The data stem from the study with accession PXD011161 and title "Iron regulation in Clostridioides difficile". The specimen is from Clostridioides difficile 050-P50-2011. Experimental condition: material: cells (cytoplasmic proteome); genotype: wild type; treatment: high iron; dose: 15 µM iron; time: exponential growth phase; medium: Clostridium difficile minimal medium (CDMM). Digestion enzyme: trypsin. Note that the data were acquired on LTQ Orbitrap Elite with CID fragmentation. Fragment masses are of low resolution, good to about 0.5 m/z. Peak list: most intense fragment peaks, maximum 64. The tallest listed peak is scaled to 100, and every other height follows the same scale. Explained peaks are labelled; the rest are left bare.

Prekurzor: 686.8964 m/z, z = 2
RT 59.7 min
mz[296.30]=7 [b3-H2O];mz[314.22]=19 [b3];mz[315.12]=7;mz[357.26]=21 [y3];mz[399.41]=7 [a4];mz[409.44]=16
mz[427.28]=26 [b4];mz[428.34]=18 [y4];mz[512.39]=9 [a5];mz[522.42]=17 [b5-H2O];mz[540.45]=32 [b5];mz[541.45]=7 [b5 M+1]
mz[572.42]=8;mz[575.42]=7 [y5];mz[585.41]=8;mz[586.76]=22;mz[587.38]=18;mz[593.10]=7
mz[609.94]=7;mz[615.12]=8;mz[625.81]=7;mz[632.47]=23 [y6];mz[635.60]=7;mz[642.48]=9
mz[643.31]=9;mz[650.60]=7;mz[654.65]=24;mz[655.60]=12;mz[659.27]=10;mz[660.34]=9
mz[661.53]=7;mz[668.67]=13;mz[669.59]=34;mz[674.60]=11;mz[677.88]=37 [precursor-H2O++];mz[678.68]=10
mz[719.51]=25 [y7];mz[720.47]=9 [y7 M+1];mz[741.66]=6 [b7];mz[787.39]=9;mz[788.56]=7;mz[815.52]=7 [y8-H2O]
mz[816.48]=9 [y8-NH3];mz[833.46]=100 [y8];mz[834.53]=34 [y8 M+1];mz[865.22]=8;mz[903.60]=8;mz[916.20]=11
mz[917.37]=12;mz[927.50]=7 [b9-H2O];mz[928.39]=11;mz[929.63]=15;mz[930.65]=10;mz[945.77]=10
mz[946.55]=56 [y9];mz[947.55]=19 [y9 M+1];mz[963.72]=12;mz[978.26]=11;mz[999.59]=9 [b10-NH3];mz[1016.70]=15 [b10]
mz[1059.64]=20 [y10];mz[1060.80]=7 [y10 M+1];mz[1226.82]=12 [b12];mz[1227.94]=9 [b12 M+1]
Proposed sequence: SLLLINSGM(+15.99)APLK (0.99)
Modified residues: oxidation on M9; Elemental formula: C61H109N15O18S; Theoretical neutral mass: 1371.7796 Da; Intensity explained: 60%; From protein: Alanine--tRNA ligase (alaS, Q18BE7); Residues: 37-49; Species: Clostridioides difficile; Neutral mass: 1371.778 Da; Residues the ladder does not order: S1-L3, P11-L12